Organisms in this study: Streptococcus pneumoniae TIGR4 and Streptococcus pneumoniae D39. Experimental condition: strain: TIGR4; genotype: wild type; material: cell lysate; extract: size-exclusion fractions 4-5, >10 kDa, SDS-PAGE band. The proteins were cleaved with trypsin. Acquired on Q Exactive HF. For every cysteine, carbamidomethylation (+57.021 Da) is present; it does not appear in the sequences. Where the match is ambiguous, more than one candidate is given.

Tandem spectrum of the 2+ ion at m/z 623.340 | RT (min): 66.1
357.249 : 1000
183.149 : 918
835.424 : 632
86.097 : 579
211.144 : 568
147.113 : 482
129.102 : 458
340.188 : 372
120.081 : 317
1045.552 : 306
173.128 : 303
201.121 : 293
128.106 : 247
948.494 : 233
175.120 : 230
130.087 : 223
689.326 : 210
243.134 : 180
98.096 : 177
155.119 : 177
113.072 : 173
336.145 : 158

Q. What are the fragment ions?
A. {"86.097": "imm. L/I", "129.102": "y1-H2O", "130.087": "y1-NH3", "147.113": "y1", "173.128": "a2", "183.149": "internal PL-CO", "201.121": "b2", "211.144": "internal PL", "243.134": "internal LE", "340.188": "internal PLE", "357.249": "y3", "835.424": "y7", "948.494": "y8", "1045.552": "y9"}

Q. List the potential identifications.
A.
  VTPLEYADPIK (confidence 99%)

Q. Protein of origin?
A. Cell shape-determining protein (SPD_1380, A0A0H2ZR55, Streptococcus pneumoniae), residues 174 to 184.